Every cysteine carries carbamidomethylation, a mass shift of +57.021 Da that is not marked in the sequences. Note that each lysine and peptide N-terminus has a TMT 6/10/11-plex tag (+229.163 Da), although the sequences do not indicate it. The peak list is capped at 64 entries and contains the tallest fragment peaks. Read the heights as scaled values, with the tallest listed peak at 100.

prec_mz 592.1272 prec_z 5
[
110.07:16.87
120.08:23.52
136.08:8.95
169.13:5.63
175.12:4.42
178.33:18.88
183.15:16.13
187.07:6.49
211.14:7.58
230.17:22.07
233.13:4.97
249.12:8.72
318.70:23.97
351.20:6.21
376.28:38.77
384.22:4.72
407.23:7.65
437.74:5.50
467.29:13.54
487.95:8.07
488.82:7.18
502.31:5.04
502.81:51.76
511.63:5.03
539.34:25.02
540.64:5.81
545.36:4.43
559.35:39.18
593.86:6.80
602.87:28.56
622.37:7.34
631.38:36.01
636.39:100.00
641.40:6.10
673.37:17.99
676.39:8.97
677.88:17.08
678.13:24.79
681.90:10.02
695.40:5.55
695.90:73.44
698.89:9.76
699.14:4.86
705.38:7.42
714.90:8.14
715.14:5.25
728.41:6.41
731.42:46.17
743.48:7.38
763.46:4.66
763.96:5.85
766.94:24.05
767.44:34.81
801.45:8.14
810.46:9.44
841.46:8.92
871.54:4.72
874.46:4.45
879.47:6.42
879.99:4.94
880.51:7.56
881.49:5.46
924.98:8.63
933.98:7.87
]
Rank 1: SKSTAALSGEAASCSPIIMPYK (99%)
PTMs: only the fixed ones | Monoisotopic mass: 2955.6018 Da | Precursor mass error: -0.7 ppm | Share of listed intensity explained: 67% | Organism: Homo sapiens | Neutral mass: 2955.600 Da
Marked peaks: [(636.39, "y3"), (695.90, "b10++"), (502.81, "b6++"), (731.42, "b11++"), (559.35, "b7++"), (376.28, "y1"), (631.38, "b9++"), (767.44, "y4"), (602.87, "b8++"), (539.34, "y2"), (766.94, "b12++"), (318.70, "y3++"), (230.17, "whole tag"), (183.15, "int(PI-CO)"), (467.29, "b5++"), (810.46, "b13++"), (136.08, "Imm-Y"), (924.98, "b15-H2O++"), (801.45, "b13-H2O++"), (933.98, "b15++"), (211.14, "int(PI)"), (743.48, "b3-H2O"), (622.37, "b9-H2O++"), (593.86, "b8-H2O++"), (187.07, "int(GE)"), (384.22, "y4++")]

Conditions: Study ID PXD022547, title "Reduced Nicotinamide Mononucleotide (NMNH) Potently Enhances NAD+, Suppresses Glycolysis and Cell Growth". This sample is of Homo sapiens origin. Conditions of this sample: material: cultured cells. Proteolysis: trypsin. MS2 spectra: HCD, acquired on Orbitrap Fusion Lumos.